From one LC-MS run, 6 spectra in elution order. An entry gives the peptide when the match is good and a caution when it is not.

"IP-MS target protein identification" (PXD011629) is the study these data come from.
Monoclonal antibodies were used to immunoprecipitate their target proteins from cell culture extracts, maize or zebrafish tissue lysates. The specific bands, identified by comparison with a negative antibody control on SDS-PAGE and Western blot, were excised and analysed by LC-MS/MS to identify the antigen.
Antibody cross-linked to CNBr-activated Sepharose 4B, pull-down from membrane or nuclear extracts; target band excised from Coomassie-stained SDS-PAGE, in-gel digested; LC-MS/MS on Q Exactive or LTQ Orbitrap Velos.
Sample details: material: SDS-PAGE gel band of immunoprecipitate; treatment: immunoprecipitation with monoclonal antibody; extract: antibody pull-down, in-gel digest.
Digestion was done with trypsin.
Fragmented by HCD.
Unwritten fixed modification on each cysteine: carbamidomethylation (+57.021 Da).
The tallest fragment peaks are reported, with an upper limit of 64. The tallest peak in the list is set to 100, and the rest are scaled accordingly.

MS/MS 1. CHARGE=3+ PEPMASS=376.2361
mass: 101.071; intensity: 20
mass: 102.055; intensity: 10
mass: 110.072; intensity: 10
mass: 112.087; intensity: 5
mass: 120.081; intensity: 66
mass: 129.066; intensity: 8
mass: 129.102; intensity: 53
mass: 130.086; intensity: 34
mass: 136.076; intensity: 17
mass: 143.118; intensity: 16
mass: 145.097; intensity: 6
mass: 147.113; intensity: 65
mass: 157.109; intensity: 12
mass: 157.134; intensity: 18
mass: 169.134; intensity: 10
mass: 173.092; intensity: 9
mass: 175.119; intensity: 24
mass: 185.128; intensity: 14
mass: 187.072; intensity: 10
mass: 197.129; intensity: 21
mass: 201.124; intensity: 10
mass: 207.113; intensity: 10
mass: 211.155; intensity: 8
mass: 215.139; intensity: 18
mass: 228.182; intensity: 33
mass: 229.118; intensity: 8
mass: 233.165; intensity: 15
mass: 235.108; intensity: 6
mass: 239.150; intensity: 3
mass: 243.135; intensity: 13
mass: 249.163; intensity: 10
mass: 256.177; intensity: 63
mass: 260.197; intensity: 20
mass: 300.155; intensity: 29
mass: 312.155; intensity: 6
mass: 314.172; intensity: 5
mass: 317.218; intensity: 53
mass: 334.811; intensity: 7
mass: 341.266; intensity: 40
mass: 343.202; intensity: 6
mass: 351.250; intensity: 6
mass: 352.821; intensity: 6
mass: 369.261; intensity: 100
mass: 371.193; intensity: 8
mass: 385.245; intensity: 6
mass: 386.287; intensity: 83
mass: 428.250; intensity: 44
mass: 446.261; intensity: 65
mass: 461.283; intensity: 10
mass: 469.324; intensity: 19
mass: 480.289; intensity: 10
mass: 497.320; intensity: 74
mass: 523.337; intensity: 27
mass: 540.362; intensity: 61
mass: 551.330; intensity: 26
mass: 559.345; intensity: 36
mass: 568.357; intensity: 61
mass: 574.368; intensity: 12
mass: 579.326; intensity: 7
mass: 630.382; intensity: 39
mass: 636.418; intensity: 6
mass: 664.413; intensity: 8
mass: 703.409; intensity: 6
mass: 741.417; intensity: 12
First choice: RVLQALEGLK
Estimated confidence: 0.99
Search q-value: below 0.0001
Source protein: Small ribosomal subunit protein eS19 (RPS19, P39019)
Assignments: 147.113 y(1), 260.197 y(2), 317.218 y(3), 446.261 y(4), 559.345 y(5), 630.382 y(6), 256.177 b(2), 369.261 b(3), 497.320 b(4), 249.163 b(4) 2+, 568.357 b(5), 129.102 y(1)-H2O, 130.086 y(1)-NH3, 428.250 y(4)-H2O, 741.417 y(7)-NH3, 239.150 b(2)-NH3, 120.081 b(2)-NH3 2+, 351.250 b(3)-H2O, 480.289 b(4)-NH3, 551.330 b(5)-NH3, 664.413 b(6)-NH3, 228.182 a(2), 341.266 a(3), 469.324 a(4), 540.362 a(5), 157.134 internal AL-CO, 185.128 internal AL, 187.072 internal EG, 215.139 internal LE-CO, 243.135 internal LE, 300.155 internal LEG, 314.172 internal ALE, 371.193 internal ALEG, 101.071 imm(Q), 102.055 imm(E), 112.087 imm(R-NH3)

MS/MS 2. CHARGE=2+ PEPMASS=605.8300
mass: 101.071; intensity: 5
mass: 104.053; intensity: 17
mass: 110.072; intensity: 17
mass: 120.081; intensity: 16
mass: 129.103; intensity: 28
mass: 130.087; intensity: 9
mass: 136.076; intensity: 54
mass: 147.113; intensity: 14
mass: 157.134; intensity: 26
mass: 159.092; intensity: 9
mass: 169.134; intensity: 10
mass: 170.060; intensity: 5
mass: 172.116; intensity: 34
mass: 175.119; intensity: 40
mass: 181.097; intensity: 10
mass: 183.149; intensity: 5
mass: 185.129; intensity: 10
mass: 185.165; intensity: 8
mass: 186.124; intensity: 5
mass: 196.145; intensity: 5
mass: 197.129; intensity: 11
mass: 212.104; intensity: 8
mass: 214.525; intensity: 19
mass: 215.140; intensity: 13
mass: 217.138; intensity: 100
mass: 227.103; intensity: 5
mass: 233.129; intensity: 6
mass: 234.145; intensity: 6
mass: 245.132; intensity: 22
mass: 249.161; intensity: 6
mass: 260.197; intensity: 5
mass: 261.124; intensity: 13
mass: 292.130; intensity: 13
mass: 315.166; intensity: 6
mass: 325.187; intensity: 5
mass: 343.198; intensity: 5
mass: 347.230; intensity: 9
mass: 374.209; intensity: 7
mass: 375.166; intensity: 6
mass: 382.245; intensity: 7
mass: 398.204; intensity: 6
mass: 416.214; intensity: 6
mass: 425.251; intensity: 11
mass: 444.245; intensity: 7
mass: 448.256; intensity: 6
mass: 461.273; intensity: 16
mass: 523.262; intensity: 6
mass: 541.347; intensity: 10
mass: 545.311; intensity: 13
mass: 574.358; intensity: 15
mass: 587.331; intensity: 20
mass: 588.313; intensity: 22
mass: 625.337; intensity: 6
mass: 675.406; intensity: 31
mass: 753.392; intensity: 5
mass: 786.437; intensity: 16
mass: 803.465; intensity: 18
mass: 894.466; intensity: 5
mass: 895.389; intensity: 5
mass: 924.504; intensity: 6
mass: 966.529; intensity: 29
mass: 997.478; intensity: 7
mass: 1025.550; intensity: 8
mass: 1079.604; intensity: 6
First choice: MLYQTINSLK
Estimated confidence: 0.99
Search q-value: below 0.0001
Source protein: Chitinase-3-like protein 2 (CHI3L2, Q15782)
Assignments: 147.113 y(1), 260.197 y(2), 347.230 y(3), 461.273 y(4), 574.358 y(5), 675.406 y(6), 803.465 y(7), 966.529 y(8), 1079.604 y(9), 245.132 b(2), 129.103 y(1)-H2O, 130.087 y(1)-NH3, 444.245 y(4)-NH3, 786.437 y(7)-NH3, 217.138 a(2), 197.129 internal TI-H2O, 215.140 internal TI, 292.130 internal YQ, 315.166 internal INS, 325.187 internal QTI-H2O, 343.198 internal QTI, 416.214 internal TINS, 101.071 imm(Q), 104.053 imm(M), 136.076 imm(Y)

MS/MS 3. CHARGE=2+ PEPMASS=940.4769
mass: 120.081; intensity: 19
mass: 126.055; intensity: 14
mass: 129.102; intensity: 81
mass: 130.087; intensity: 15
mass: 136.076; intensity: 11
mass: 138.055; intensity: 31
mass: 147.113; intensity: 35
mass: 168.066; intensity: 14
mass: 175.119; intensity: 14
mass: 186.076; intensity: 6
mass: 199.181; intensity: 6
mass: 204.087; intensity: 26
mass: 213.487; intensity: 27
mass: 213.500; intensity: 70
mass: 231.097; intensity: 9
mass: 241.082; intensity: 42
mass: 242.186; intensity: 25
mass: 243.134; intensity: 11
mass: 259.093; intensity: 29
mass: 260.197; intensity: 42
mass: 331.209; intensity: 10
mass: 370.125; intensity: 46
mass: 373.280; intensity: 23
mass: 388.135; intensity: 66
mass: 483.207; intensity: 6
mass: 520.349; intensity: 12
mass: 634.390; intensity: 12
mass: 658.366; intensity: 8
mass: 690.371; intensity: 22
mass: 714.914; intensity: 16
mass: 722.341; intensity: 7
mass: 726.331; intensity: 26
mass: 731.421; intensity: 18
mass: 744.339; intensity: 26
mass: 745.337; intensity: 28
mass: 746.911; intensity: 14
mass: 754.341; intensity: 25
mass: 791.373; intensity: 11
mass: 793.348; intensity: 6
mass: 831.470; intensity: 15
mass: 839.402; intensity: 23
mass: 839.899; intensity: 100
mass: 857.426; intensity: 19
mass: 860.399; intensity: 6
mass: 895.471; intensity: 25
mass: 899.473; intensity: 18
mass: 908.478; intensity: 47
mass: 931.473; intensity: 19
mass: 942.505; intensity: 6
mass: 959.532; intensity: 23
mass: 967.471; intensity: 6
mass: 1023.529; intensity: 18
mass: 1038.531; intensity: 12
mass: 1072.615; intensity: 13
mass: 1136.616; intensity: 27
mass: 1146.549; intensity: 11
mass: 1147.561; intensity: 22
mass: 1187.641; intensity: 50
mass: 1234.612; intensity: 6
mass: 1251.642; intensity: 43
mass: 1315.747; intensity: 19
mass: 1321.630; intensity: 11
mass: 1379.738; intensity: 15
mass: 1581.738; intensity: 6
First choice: EEELKDIQNM[Oxidation]NFLLK
Estimated confidence: 0.99
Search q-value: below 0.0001
Source protein: Kinectin (KTN1, Q86UP2)
Assignments: 147.113 y(1), 260.197 y(2), 373.280 y(3), 520.349 y(4), 634.390 y(5), 895.471 y(7), 1023.529 y(8), 1136.616 y(9), 1251.642 y(10), 1379.738 y(11), 690.371 y(11) 2+, 746.911 y(12) 2+, 259.093 b(2), 388.135 b(3), 744.339 b(6), 857.426 b(7), 754.341 b(12) 2+, 129.102 y(1)-H2O, 130.087 y(1)-NH3, 242.186 y(2)-H2O, 831.470 y(7)-CH4SO, 959.532 y(8)-CH4SO, 1072.615 y(9)-CH4SO, 1187.641 y(10)-CH4SO, 1234.612 y(10)-NH3, 714.914 y(12)-CH4SO 2+, 241.082 b(2)-H2O, 370.125 b(3)-H2O, 483.207 b(4)-H2O, 726.331 b(6)-H2O, 967.471 b(8)-H2O, 745.337 b(12)-H2O 2+, 231.097 a(2), 908.478 precursor-CH4SO 2+, 931.473 precursor-H2O 2+, 243.134 internal EL, 120.081 imm(F)

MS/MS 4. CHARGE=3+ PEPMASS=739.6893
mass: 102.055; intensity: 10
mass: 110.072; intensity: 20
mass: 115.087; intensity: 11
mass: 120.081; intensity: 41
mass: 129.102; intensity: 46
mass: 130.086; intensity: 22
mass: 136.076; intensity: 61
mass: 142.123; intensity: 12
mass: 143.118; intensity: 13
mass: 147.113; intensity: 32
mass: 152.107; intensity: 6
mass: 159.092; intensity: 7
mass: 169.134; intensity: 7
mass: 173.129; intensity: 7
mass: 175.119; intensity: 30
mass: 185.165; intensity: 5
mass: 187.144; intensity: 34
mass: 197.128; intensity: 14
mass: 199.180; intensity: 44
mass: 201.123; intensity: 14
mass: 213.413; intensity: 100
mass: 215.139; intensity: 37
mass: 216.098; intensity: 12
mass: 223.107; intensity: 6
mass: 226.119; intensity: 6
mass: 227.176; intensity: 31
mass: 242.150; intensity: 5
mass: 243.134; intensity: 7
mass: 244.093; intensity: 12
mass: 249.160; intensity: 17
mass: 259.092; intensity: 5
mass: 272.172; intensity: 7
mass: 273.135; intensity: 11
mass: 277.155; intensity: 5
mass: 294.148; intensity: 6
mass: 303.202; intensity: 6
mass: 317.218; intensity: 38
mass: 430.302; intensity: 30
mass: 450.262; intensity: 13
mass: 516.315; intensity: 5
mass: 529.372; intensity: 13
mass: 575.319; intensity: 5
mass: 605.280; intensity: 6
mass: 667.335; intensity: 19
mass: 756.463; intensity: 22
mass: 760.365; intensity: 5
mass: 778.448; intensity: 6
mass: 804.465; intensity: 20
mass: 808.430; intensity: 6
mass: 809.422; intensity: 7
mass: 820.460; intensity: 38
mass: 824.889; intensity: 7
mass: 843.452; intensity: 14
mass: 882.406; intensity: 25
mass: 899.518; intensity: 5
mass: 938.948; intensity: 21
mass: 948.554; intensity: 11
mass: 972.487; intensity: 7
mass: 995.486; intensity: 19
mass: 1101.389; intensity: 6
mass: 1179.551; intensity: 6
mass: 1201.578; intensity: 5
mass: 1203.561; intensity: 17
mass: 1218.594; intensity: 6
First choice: LTGSYNTM[Oxidation]VGNNEGSM[Oxidation]VLGLK
Estimated confidence: 0.80
Next best: LTGSYNTM[Oxidation]VGNNEGSM[Oxidation]VLGIK 0.05
The I/L forms fit the peaks equally well.
Assignments (best match): 147.113 y(1), 317.218 y(3), 430.302 y(4), 529.372 y(5), 820.460 y(8), 215.139 b(2), 129.102 y(1)-H2O, 130.086 y(1)-NH3, 756.463 y(8)-CH4SO, 197.128 b(2)-H2O, 187.144 a(2), 102.055 imm(E), 136.076 imm(Y)

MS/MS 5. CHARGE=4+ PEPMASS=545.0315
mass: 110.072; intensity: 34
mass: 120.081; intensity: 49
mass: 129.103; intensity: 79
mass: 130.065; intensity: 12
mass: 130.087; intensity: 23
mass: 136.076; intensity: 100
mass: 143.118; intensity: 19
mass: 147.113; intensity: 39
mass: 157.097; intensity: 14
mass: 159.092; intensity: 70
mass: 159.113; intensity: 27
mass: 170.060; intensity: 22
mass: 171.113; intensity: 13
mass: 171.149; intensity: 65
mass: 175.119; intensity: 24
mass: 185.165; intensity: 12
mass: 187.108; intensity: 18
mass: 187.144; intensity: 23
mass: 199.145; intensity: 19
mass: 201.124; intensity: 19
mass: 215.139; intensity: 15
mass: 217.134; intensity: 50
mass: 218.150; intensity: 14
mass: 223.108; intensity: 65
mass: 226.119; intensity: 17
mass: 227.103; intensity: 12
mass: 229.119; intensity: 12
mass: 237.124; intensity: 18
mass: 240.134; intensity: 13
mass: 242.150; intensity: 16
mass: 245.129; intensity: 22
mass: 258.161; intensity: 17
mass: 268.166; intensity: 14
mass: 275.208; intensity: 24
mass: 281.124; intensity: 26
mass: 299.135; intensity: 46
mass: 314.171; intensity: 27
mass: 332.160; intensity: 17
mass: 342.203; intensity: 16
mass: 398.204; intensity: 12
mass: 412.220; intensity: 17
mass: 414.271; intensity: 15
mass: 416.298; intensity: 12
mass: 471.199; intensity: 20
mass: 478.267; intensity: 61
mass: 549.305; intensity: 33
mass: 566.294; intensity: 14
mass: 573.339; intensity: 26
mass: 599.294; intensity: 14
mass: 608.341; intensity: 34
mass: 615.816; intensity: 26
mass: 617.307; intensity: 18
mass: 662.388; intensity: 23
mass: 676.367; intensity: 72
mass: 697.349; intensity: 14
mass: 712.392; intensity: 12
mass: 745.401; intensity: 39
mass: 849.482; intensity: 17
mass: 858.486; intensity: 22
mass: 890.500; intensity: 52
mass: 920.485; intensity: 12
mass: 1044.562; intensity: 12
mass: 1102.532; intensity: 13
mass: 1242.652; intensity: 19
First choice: VSVPSNLSYGEWLHGFEKK
Estimated confidence: 0.99
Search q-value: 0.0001
Source protein: Kinectin (KTN1, Q86UP2)
Assignments: 147.113 y(1), 275.208 y(2), 608.341 y(5), 745.401 y(6), 858.486 y(7), 1044.562 y(8), 615.816 y(10) 2+, 697.349 y(11) 2+, 187.108 b(2), 129.103 y(1)-H2O, 130.087 y(1)-NH3, 268.166 b(3)-H2O, 566.294 b(6)-H2O, 159.113 a(2), 281.124 internal PSN-H2O, 299.135 internal PSN, 398.204 internal VPSN, 412.220 internal PSNL, 471.199 internal HGFE, 110.072 imm(H), 120.081 imm(F), 136.076 imm(Y), 159.092 imm(W)
Likely interfering peptide: VVDLLAPYAK (2+), giving 199.145 b(2), 218.150 y(2), 314.171 b(3), 478.267 y(4), 549.305 y(5), 662.388 y(6), 890.500 y(8)

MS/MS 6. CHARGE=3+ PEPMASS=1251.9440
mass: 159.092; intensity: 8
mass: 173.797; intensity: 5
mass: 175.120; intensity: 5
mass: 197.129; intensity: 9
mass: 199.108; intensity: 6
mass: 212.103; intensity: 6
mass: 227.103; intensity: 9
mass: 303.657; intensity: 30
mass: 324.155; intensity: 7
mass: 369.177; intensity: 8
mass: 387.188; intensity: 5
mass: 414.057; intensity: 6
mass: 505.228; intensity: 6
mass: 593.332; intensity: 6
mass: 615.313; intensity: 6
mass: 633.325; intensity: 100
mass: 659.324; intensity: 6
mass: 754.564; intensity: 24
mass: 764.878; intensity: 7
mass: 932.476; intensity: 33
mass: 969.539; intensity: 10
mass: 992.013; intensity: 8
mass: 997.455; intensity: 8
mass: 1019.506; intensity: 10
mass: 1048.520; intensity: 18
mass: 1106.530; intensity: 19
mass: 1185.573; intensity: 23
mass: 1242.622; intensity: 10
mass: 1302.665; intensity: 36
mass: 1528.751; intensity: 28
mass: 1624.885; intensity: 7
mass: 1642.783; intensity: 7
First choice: DLTGVNAQSEPVASGWELASVNPEPVSSPTTPPEYK
Estimated confidence: 0.60
Assignments: 633.325 y(5), 932.476 y(8), 1019.506 y(9), 1106.530 y(10), 1302.665 y(12), 1528.751 y(14), 764.878 y(14) 2+, 1642.783 y(15), 387.188 b(4), 615.313 y(5)-H2O, 369.177 b(4)-H2O, 997.455 b(10)-H2O, 197.129 internal PV, 199.108 internal PT, 212.103 internal NP, 227.103 internal EP, 324.155 internal PEP, 159.092 imm(W)